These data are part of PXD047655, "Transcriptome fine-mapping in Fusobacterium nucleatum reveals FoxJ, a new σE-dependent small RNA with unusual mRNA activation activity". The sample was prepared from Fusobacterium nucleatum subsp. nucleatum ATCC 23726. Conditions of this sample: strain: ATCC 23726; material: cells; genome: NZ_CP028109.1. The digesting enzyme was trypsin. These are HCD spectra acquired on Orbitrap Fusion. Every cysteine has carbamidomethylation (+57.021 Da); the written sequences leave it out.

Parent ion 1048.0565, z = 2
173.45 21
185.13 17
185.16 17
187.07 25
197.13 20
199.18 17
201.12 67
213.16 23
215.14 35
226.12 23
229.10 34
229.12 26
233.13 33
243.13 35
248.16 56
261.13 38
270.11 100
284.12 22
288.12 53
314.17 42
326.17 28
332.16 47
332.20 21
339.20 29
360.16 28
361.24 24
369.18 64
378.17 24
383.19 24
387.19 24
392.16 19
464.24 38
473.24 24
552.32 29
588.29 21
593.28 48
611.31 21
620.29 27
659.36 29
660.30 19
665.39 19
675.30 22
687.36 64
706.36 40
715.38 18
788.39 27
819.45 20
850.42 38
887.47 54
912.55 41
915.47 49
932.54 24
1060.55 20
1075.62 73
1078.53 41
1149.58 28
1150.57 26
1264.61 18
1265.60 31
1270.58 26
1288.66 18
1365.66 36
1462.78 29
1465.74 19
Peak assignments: none
Best hit: not identified